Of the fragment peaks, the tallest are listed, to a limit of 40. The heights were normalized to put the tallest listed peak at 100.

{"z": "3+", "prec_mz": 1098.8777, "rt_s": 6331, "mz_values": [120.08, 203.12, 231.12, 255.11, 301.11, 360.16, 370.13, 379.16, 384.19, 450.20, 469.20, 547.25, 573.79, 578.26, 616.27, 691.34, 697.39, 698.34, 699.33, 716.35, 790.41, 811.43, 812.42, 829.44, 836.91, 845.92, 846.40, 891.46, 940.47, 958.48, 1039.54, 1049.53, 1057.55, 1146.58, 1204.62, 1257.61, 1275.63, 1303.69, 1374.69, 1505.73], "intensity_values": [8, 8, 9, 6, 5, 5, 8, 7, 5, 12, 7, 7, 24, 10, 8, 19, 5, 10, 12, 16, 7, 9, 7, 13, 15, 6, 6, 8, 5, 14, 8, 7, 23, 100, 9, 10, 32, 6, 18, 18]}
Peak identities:
y3: 379.16
y4: 450.20
y5: 578.26
y6: 691.34
y7: 790.41
y8: 891.46
y10: 1049.53
y11: 1146.58
y11^2: 573.79
y12: 1275.63
y13: 1374.69
y14: 1505.73
b8: 716.35
b9: 829.44
b10: 958.48
b11: 1057.55
b12: 1204.62
b13: 1303.69
y12-18: 1257.61
b5-18: 384.19
b8-18: 698.34
b8-17: 699.33
b9-18: 811.43
b9-17: 812.42
b10-18: 940.47
b11-18: 1039.54
int. VM-28: 203.12
int. VM: 231.12
int. DGQ: 301.11
int. MVE: 360.16
F immonium: 120.08
Ranked matches:
* TGTAASNLIEVFVDGQSVMVEPGTTVLQACEK (prob. 0.99)
Explained intensity: 87%; Backbone bonds with an ion: 17 of 31; Source protein: NADH-ubiquinone oxidoreductase 75 kDa subunit, mitochondrial (Ndufs1, Q91VD9); Protein's organism: Mus musculus; Cleavage: one end was not made by the enzyme; Residues the ladder does not order: T1-L8, D14-V18, G23-T24, C30-K32

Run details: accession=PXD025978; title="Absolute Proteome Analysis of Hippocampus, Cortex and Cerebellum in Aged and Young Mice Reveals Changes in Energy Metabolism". The biological material was derived from Mus musculus. Experimental condition: strain: C57BL/10J; extract: SDS lysate, MED FASP LysC and trypsin digest. Enzyme: trypsin. The mass spectrometer used was Q Exactive HF, with HCD as the fragmentation method.